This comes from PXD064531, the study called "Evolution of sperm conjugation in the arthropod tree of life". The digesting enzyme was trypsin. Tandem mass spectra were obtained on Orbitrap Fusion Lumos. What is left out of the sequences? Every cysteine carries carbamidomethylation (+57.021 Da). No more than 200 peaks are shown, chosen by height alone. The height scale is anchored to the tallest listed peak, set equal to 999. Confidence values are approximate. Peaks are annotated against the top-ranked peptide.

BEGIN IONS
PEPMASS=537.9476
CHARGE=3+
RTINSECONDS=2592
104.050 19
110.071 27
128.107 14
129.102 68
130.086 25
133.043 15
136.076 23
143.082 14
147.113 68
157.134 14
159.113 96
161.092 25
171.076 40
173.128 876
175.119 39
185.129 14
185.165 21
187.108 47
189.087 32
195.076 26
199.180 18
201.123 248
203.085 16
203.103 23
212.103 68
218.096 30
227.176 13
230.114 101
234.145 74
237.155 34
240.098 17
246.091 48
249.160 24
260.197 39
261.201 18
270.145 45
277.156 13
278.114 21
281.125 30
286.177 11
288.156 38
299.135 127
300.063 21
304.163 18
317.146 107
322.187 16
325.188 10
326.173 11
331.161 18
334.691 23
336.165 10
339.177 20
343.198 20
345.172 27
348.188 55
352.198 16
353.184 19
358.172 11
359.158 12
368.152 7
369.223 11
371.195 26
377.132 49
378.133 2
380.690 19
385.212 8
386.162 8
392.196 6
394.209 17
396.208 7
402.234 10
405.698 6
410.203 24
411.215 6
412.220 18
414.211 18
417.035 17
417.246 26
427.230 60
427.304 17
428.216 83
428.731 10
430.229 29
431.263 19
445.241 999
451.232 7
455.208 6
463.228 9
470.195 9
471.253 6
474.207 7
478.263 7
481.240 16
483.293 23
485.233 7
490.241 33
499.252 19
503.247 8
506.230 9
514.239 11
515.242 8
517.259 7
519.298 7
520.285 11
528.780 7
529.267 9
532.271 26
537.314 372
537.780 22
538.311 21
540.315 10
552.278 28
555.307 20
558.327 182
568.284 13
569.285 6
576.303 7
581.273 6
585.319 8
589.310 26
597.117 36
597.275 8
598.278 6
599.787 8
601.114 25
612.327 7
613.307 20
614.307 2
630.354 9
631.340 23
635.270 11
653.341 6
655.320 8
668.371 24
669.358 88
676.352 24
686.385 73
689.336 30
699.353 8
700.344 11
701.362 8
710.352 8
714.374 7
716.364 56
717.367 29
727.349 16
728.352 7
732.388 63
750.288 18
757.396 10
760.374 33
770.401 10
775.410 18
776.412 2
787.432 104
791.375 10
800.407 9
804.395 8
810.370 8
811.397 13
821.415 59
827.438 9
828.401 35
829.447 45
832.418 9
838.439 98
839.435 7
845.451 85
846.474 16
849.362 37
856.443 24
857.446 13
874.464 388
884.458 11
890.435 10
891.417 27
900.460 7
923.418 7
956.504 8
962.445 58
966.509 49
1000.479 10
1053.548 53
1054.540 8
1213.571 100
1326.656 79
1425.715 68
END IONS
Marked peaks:
1213.571,y11
159.113,a2
1326.656,y12
234.145,y2
129.102,y1-H2O
1425.715,y13
147.113,y1
716.364,y7
1053.548,y10
966.509,y9
187.108,b2
829.447,y8
717.367,y7 isotope
110.071,immonium H
532.271,p-NH3³⁺
130.086,y1-NH3
133.043,immonium C(cam)
286.177,b3
503.247,y5
655.320,y12-NH3²⁺
485.233,y5-H2O
392.196,b7²⁺
Interpretation: SVVLCSHLGRPDGSK (90%)
Formula: C67H114N22O22S
Monoisotopic mass: 1610.8199 Da
Error: +0.7 ppm
Matched intensity: 13%
Backbone bonds with an ion: 10 of 14
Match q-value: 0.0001
Neutral mass: 1610.821 Da
Apparently also in the isolation window: SLSTQIPNSK, charge 2, m/z 537.79; its peaks: b2 201.123, b3 288.156, y3 348.188, y4 445.241, b5 517.259, y5 558.327, y6 686.385, y7 787.432, y8 874.464